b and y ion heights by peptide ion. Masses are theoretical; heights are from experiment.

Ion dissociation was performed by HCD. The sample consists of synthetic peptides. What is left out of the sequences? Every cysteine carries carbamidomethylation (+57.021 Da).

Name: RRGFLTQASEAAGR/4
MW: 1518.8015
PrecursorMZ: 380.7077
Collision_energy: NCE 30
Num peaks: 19
152.092 2 y3^2
157.108 4 b2^2
175.119 36 y1
187.611 3 y4^2
232.140 80 y2
259.153 3 b4^2
303.178 50 y3
315.695 10 b5^2
339.858 2 b9^3
366.219 36 b6^2
374.215 74 y4
430.248 100 b7^2
465.767 40 b8^2
503.257 39 y5
509.283 17 b9^2
573.804 21 b10^2
590.289 18 y6
609.323 2 b11^2
661.326 4 y7

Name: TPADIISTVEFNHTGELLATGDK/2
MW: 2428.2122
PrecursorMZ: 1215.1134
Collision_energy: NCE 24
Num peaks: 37
319.161 27 y3
385.172 40 b4
420.209 72 y4
491.246 80 y5
498.256 88 b5
604.330 32 y6
611.340 78 b6
698.372 21 b7
717.414 23 y7
846.457 15 y8
898.488 24 b9
903.478 36 y9
909.947 65 y17^2
966.489 53 y18^2
969.994 20 b18^2
1004.526 35 y10
1005.513 25 b19^2
1023.031 31 y19^2
1027.531 40 b10
1080.545 33 y20^2
1116.063 48 y21^2
1141.585 52 y11
1142.061 53 b22^2
1174.599 21 b11
1255.628 44 y12
1288.642 17 b12
1402.696 74 y13
1425.701 27 b13
1526.749 20 b14
1531.739 88 y14
1630.807 29 y15
1712.813 13 b16
1731.855 25 y16
1818.887 100 y17
1825.897 29 b17
1931.971 31 y18
1938.981 44 b18

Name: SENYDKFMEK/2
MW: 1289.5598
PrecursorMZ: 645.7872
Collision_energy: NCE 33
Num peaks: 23
147.113 55 y1
217.082 100 b2
276.155 29 y2
331.125 36 b3
341.683 1 y5^2
399.197 3 y6^2
407.196 34 y3
442.693 1 b7^2
480.728 15 y7^2
494.188 7 b4
537.750 55 y8^2
554.264 49 y4
602.271 12 y9^2
609.215 9 b5
682.359 35 y5
737.310 4 b6
797.386 50 y6
884.378 14 b7
960.450 38 y7
1015.419 9 b8
1074.492 45 y8
1144.462 6 b9
1203.535 1 y9

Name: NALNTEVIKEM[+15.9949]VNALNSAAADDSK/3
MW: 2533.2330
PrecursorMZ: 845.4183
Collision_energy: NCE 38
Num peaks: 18
147.113 23 y1
186.087 100 b2
234.145 61 y2
299.171 79 b3
349.172 32 y3
413.214 7 b4
464.199 36 y4
514.262 8 b5
535.236 50 y5
606.273 53 y6
643.305 5 b6
677.310 36 y7
742.373 6 b7
764.342 29 y8
878.385 42 y9
991.469 17 y10
1062.506 14 y11
1176.549 11 y12

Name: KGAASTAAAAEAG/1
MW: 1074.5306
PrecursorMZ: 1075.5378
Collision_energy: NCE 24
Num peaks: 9
415.230 4 b5
516.278 12 b6
587.315 18 b7
658.352 39 b8
729.389 62 b9
800.426 68 b10
929.469 100 b11
947.443 10 y12
1000.506 88 b12

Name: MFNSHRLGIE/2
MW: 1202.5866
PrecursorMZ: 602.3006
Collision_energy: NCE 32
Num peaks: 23
148.060 10 y1
261.145 5 y2
279.116 23 b2
362.709 7 y6^2
387.179 7 b6^2
393.159 8 b3
406.225 10 y7^2
431.250 2 y4
443.721 4 b7^2
463.246 27 y8^2
472.232 29 b8^2
480.191 3 b4
528.774 15 b9^2
536.780 39 y9^2
587.351 26 y5
617.250 1 b5
724.410 41 y6
773.351 10 b6
811.442 50 y7
925.485 100 y8
943.457 11 b8
1056.541 5 b9
1072.553 20 y9

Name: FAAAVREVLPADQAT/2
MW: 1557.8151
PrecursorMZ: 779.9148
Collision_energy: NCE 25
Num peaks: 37
120.066 1 y1
191.103 2 y2
219.113 3 b2
290.150 3 b3
319.161 3 y3
361.187 2 b4
422.737 1 b8^2
434.188 2 y4
460.255 1 b5
479.279 1 b9^2
505.225 1 y5
527.806 3 b10^2
563.324 1 b11^2
599.825 1 y11^2
602.278 66 y6
616.357 2 b6
620.838 3 b12^2
635.344 1 y12^2
670.862 2 y13^2
684.867 10 b13^2
706.381 1 y14^2
715.362 11 y7
720.386 23 b14^2
745.399 2 b7
814.430 1 y8
844.468 19 b8
943.473 1 y9
957.552 100 b9
1054.604 1 b10
1099.574 2 y10
1125.641 7 b11
1198.643 1 y11
1240.668 8 b12
1269.680 1 y12
1340.717 1 y13
1368.727 3 b13
1439.764 1 b14

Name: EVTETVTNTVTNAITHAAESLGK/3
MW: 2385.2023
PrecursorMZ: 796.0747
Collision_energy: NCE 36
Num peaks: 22
147.113 18 y1
204.134 56 y2
229.118 58 b2
317.218 24 y3
330.166 20 b3
404.250 49 y4
459.209 10 b4
533.293 16 y5
604.330 42 y6
656.846 32 y13^2
675.367 42 y7
812.426 63 y8
856.429 13 b16^2
864.450 32 y17^2
913.474 100 y9
964.508 13 y19^2
1026.558 41 y10
1097.595 21 y11
1211.638 28 y12
1312.686 84 y13
1411.754 21 y14
1512.802 12 y15

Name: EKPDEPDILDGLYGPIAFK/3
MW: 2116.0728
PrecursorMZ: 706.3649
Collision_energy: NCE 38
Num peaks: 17
147.113 66 y1
183.113 5 y3^2
258.145 23 b2
288.181 6 y5^2
294.181 71 y2
365.218 75 y3
470.225 38 b4
478.302 10 y4
575.355 40 y5
599.267 15 b5
632.377 100 y6
795.440 83 y7
811.347 7 b7
908.524 6 y8
965.545 12 y9
1080.572 6 y10
1209.563 13 b11

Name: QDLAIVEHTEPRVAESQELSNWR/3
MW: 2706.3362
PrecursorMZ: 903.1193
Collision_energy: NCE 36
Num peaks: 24
175.119 26 y1
244.093 52 b2
357.177 44 b3
361.198 5 y2
428.214 33 b4
541.298 6 b5
562.273 7 y4
675.357 21 y5
786.400 100 y13^2
804.400 4 y6
850.921 9 y14^2
901.445 38 y15^2
932.458 5 y7
952.479 4 b17^2
969.974 63 y16^2
1019.490 13 y8
1034.496 71 y17^2
1084.030 90 y18^2
1140.572 39 y19^2
1148.533 13 y9
1176.091 32 y20^2
1219.570 7 y10
1232.633 17 y21^2
1318.639 5 y11

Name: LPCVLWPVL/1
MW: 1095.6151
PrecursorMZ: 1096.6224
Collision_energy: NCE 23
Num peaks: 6
328.223 5 y3
470.243 12 b4
514.302 13 y4
583.327 20 b5
769.407 100 b6
965.528 36 b8

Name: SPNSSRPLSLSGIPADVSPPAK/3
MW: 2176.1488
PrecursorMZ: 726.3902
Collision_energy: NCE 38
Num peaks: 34
147.113 5 y1
185.092 8 b2
218.150 3 y2
299.135 2 b3
315.154 1 b6^2
315.203 19 y3
363.680 1 b7^2
386.167 1 b4
412.255 100 y4
420.222 4 b8^2
441.240 12 y9^2
463.738 4 b9^2
499.287 20 y5
520.280 3 b10^2
563.796 1 b11^2
592.307 1 b12^2
598.356 8 y6
629.300 7 b6
713.383 15 y7
726.409 4 y15^2
784.420 14 y8
839.437 4 b8
881.473 34 y9
926.469 9 b9
940.018 1 y19^2
994.557 1 y10
997.039 1 y20^2
1039.553 4 b10
1051.578 1 y11
1126.585 3 b11
1138.610 2 y12
1183.607 37 b12
1251.694 1 y13
1296.691 5 b13

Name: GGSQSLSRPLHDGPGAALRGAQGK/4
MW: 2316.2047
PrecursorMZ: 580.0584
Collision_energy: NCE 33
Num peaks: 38
115.050 5 b2
147.113 9 y1
202.082 7 b3
204.134 9 y2
330.141 3 b4
332.193 2 y3
400.741 2 y8^2
417.173 2 b5
445.569 9 y14^3
460.251 4 y5
513.296 12 y11^2
515.615 4 y16^3
541.807 38 y12^2
560.797 2 b11^2
567.648 4 y17^3
596.659 36 y18^3
599.320 24 y13^2
616.353 2 y6
618.310 3 b12^2
634.354 31 y19^3
646.821 2 b13^2
663.364 100 y20^3
667.850 8 y14^2
705.367 5 b22^3
706.051 11 y21^3
724.374 6 b23^3
735.061 5 y22^3
772.918 5 y16^2
773.390 6 b8
800.474 6 y8
871.511 5 y9
894.485 4 y18^2
928.532 4 y10
983.527 4 b10
994.543 3 y20^2
1025.585 6 y11
1082.607 5 y12
1197.633 4 y13